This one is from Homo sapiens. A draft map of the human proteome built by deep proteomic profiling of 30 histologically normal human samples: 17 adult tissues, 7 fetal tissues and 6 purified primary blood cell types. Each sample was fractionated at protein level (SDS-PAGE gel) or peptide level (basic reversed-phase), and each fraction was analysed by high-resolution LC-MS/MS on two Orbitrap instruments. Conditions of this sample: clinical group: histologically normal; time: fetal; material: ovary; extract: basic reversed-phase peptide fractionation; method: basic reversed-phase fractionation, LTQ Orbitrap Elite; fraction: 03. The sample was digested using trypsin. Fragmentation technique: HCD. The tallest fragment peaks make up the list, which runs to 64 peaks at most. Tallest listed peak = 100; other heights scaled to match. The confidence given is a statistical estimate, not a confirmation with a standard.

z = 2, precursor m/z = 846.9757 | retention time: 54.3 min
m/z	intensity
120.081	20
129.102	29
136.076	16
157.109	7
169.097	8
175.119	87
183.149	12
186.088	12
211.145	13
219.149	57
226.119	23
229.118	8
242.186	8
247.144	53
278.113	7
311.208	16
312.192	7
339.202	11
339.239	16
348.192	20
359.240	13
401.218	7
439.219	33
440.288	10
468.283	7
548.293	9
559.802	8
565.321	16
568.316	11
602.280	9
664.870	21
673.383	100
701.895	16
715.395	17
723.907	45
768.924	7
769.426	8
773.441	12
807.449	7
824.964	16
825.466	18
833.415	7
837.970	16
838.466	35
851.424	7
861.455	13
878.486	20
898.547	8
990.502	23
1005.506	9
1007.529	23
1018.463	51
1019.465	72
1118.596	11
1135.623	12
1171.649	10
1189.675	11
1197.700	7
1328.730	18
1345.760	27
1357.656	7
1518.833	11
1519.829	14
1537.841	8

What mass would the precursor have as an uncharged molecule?
M = (m/z − 1.00728) × 2 = 1691.937 Da.

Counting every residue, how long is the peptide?
It contains 14 residues.

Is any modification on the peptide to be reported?
None to report.

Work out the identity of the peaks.
120.081 F immonium
136.076 Y immonium
157.109 y_1-H2O
175.119 y_1
183.149 int PL-CO
211.145 int PL
219.149 a_2
242.186 int LK
247.144 b_2
312.192 int TPL
339.239 int PLK
348.192 b_3
440.288 int TPLK
468.283 int PLKE
548.293 y_4-NH3
559.802 y_9-NH3^2
565.321 y_4
568.316 y_9^2
664.870 y_11-NH3^2
673.383 y_11^2
715.395 y_12-NH3^2
723.907 y_12^2
773.441 y_13^2
807.449 y_6
837.970 prec-H2O^2
838.466 prec-NH3^2
861.455 y_7-NH3
878.486 y_7
990.502 y_8-NH3
1007.529 y_8
1118.596 y_9-NH3
1135.623 y_9
1328.730 y_11-NH3
1345.760 y_11
1518.833 b_13
1519.829 b_13 iso1

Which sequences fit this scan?
FVTPLKEALEAYRR (high)